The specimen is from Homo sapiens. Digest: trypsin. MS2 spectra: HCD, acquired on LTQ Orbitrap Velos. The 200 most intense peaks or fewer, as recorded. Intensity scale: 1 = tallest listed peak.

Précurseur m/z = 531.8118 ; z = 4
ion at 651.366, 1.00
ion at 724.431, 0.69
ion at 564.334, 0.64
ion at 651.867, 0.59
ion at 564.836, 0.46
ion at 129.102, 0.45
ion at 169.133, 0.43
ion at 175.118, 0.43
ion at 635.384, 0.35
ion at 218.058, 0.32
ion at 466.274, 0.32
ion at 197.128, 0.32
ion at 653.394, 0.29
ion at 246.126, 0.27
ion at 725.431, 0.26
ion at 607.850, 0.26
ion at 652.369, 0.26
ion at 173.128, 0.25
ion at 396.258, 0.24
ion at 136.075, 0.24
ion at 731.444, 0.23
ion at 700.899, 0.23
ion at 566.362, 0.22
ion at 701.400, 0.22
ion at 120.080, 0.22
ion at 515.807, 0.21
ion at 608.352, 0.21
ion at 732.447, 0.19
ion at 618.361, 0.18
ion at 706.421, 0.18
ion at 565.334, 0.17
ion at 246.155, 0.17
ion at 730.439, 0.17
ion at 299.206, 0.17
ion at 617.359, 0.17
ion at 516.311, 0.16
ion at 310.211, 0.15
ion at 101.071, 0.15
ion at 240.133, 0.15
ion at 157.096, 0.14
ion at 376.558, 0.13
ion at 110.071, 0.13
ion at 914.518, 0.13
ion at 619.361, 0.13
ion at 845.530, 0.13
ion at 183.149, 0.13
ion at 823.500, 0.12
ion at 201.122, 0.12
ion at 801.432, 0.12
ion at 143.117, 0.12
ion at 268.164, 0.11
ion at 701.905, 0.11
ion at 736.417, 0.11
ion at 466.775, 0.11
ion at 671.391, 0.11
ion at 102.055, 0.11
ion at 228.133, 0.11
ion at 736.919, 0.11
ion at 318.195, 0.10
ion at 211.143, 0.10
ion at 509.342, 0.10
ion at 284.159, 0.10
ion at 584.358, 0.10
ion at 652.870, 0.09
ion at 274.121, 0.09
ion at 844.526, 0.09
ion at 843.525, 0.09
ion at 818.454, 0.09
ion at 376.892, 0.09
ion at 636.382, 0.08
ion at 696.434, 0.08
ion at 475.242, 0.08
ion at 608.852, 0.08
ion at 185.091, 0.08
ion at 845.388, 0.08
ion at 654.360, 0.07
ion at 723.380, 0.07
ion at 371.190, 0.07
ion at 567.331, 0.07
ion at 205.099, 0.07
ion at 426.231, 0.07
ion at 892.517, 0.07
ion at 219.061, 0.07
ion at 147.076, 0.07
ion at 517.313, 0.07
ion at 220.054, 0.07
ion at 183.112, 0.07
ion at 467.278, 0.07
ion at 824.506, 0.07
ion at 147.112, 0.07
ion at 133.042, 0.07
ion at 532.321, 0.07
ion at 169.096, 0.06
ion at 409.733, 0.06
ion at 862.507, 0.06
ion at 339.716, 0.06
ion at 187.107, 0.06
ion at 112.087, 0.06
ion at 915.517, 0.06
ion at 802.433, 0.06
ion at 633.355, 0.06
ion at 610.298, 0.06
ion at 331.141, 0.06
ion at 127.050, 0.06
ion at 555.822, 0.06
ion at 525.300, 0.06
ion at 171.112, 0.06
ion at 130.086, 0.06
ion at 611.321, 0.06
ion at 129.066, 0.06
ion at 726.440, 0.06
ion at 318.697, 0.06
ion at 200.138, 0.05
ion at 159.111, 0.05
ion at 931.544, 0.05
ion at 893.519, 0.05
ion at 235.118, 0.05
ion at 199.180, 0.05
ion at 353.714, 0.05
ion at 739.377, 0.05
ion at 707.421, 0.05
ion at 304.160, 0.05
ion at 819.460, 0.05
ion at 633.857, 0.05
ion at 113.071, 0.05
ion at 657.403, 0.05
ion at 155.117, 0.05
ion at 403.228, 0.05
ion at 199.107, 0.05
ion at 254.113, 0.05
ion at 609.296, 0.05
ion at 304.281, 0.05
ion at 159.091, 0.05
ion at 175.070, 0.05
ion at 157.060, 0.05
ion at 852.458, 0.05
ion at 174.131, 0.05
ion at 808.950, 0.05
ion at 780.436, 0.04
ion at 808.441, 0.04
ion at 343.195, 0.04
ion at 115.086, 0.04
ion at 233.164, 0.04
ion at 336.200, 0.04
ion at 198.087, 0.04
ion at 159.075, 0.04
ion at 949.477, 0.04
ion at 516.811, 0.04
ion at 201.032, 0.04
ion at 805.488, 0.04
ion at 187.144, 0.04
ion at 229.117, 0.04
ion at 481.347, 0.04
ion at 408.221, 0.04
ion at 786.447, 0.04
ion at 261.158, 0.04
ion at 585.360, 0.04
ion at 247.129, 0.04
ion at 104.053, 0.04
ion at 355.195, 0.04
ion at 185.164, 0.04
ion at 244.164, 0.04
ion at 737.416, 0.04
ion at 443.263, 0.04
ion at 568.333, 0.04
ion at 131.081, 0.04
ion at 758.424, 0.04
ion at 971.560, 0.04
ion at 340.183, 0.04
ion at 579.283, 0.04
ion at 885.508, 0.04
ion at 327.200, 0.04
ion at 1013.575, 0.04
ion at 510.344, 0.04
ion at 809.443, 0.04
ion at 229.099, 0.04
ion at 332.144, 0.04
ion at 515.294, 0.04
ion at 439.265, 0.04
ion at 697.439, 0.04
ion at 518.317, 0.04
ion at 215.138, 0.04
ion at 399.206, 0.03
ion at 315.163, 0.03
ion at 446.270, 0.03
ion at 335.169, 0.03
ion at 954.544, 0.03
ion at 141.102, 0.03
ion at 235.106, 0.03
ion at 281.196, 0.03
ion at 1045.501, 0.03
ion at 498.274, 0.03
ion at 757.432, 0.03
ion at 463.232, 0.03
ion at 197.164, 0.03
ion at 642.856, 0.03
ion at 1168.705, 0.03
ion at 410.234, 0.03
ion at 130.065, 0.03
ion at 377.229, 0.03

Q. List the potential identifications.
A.
#1 KGLPLGSAVSSPVLFSPVGRR: 99%

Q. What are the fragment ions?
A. 175.118 (y1) | 130.086 (y3³⁺) | 584.358 (y5) | 671.391 (y6) | 336.200 (y6²⁺) | 818.454 (y7) | 409.733 (y7²⁺) | 931.544 (y8) | 466.274 (y8²⁺) | 515.807 (y9²⁺) | 564.334 (y10²⁺) | 376.558 (y10³⁺) | 607.850 (y11²⁺) | 651.366 (y12²⁺) | 700.899 (y13²⁺) | 736.417 (y14²⁺) | 808.441 (y16²⁺) | 299.206 (b3) | 396.258 (b4) | 509.342 (b5) | 566.362 (b6) | 653.394 (b7) | 327.200 (b7²⁺) | 724.431 (b8) | 823.500 (b9) | 567.331 (y5-NH3) | 654.360 (y6-NH3) | 801.432 (y7-NH3) | 914.518 (y8-NH3) | 1013.575 (y9-NH3) | 555.822 (y10-NH3²⁺) | 642.856 (y12-NH3²⁺) | 169.096 (b2-NH3) | 281.196 (b3-H2O) | 141.102 (b3-H2O²⁺) | 635.384 (b7-H2O) | 318.195 (b7-H2O²⁺) | 706.421 (b8-H2O) | 353.714 (b8-H2O²⁺) | 805.488 (b9-H2O) | 892.517 (b10-H2O) | 481.347 (a5) | 696.434 (a8) | 129.102 (int. VG-CO) | 131.081 (int. SA-CO) | 143.117 (int. GL-CO) | 147.076 (int. SS-CO) | 157.060 (int. SS-H2O) | 157.096 (int. VG) | 159.075 (int. SA) | 159.111 (int. VS-CO) | 169.133 (int. PV-CO) | 171.112 (int. GL) | 175.070 (int. SS) | 183.149 (int. LP-CO) | 185.091 (int. SP) | 187.107 (int. VS) | 197.128 (int. PV) | 211.143 (int. LP) | 233.164 (int. LF-CO) | 235.106 (int. FS) | 261.158 (int. LF) | 268.164 (int. GLP) | 284.159 (int. SPV) | 310.211 (int. PVL) | 315.163 (int. GSAV) | 355.195 (int. PLGS) | 371.190 (int. VSSP) | 426.231 (int. PLGSA) | 525.300 (int. PLGSAV) | 112.087 (imm(R-NH3)) | 120.080 (imm(F)) | 318.697 (b7-H2O²⁺ iso1) | 376.892 (y10³⁺ iso1) | 377.229 (y10³⁺ iso2) | 410.234 (y7²⁺ iso1) | 466.775 (y8²⁺ iso1) | 467.278 (y8²⁺ iso2) | 510.344 (b5 iso1) | 516.311 (y9²⁺ iso1) | 516.811 (y9²⁺ iso2) | 564.836 (y10²⁺ iso1) | 565.334 (y10²⁺ iso2) | 568.333 (y5-NH3 iso1) | 585.360 (y5 iso1) | 608.352 (y11²⁺ iso1) | 608.852 (y11²⁺ iso2) | 636.382 (b7-H2O iso1) | 651.867 (y12²⁺ iso1) | 652.369 (y12²⁺ iso2) | 652.870 (y12²⁺ iso3) | 697.439 (a8 iso1) | 701.400 (y13²⁺ iso1) | 701.905 (y13²⁺ iso2) | 707.421 (b8-H2O iso1) | 725.431 (b8 iso1) | 726.440 (b8 iso2) | 736.919 (y14²⁺ iso1) | 737.416 (y14²⁺ iso2) | 802.433 (y7-NH3 iso1) | 808.950 (y16²⁺ iso1) | 809.443 (y16²⁺ iso2) | 819.460 (y7 iso1) | 824.506 (b9 iso1) | 893.519 (b10-H2O iso1) | 915.517 (y8-NH3 iso1)